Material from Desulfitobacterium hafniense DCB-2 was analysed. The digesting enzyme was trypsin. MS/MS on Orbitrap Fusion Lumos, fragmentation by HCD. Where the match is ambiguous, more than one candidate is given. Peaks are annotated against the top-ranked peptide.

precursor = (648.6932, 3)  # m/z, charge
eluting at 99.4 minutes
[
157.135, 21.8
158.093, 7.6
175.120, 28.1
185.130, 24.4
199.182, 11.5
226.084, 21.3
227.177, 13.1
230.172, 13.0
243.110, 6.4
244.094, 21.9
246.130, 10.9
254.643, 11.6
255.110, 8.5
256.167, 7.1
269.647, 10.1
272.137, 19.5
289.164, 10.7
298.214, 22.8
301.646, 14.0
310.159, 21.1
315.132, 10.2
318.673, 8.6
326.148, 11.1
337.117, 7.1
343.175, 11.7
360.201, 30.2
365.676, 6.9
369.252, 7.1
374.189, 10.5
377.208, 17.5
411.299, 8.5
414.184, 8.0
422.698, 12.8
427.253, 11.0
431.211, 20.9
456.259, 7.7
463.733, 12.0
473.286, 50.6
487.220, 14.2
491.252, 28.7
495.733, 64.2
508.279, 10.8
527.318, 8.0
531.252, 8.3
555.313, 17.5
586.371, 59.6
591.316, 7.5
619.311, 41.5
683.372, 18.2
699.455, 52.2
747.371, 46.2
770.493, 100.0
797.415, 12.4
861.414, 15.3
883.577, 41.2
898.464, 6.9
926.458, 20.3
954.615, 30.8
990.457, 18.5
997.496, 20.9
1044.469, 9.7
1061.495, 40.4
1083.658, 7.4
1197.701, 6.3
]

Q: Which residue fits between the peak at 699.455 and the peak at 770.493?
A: The distance between the peaks is 71.038, which fits the residue mass of alanine (A), 71.037.

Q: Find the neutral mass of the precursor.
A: Neutral mass = 3 × (m/z − 1.00728) = 1943.058 Da.

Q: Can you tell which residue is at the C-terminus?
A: R (arginine).

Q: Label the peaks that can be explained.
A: 175.120: y1, 289.164: y2, 360.201: y3, 473.286: y4, 586.371: y5, 699.455: y6, 770.493: y7, 883.577: y8, 954.615: y9, 1083.658: y10, 1197.701: y11, 377.208: b1, 491.252: b2, 619.311: b3, 747.371: b4, 861.414: b5, 990.457: b6, 1061.495: b7, 158.093: y1-NH3, 272.137: y2-NH3, 343.175: y3-NH3, 456.259: y4-NH3, 427.253: b2-CH4SO, 555.313: b3-CH4SO, 683.372: b4-CH4SO, 797.415: b5-CH4SO, 926.458: b6-CH4SO, 997.496: b7-CH4SO, 1044.469: b7-NH3, 591.316: a3, 157.135: int(AI-CO), 185.130: int(AI), 199.182: int(IL-CO), 226.084: int(NE-H2O), 227.177: int(IL), 243.110: int(NQ), 244.094: int(NE), 256.167: int(AIA), 298.214: int(IAI), 315.132: int(NEA), 369.252: int(AIAI), 411.299: int(IAIL), 230.172: tag ion

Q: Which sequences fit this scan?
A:
1) (tmt)-M(ox)NQQNEAIAILLANR (confident)